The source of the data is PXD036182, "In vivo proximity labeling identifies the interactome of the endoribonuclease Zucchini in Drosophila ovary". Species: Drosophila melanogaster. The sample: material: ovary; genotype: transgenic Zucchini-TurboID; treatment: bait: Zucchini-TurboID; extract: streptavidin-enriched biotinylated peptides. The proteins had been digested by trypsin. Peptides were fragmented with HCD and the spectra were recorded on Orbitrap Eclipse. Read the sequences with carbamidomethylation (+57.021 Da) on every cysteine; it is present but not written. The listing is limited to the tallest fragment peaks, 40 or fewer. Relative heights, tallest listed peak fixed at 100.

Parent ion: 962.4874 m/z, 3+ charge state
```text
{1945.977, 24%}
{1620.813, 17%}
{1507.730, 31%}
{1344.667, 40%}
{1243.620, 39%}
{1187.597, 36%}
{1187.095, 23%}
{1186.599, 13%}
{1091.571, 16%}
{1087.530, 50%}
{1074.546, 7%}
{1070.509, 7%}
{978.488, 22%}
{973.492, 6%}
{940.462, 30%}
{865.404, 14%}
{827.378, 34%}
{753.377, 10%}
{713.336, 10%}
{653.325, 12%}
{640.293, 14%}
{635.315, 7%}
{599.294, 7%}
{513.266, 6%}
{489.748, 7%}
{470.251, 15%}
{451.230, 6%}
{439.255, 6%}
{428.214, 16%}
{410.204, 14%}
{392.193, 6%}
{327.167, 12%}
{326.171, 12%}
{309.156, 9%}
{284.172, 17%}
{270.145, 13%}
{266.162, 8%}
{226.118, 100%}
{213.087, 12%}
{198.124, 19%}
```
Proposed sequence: SSLPQPQTTPDILYTGVFINNEWHK
Certainty: 0.99
Formula: C132H197N33O40 | Theoretical neutral mass: 2884.4396 Da | Mass error: +0.3 ppm | Share of listed intensity explained: 83% | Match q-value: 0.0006 | Neutral mass: 2884.440 Da | Stretches of unproven order: S1-Q5, P6-Q7, P10-I12, H24-K25
Annotated peaks: 198.124 internal PQ-CO | 213.087 internal PD | 226.118 internal PQ | 266.162 y_2-H2O | 270.145 b_3-H2O | 284.172 y_2 | 309.156 internal PQT-H2O | 326.171 internal PDI | 327.167 internal PQT | 428.214 internal PQTT | 439.255 internal PDIL | 451.230 internal PQPQ | 470.251 y_3 | 513.266 b_5 | 599.294 y_4 | 640.293 internal PQTTPD | 653.325 internal PQPQTT | 713.336 y_5 | 827.378 y_6 | 973.492 y_16^2+ | 1070.509 y_8-NH3 | 1074.546 y_18^2+ | 1087.530 y_8 | 1186.599 y_9 | 1187.095 y_20^2+ | 1187.597 y_20^2+ isotope | 1243.620 y_10 | 1344.667 y_11 | 1507.730 y_12 | 1620.813 y_13 | 1945.977 b_18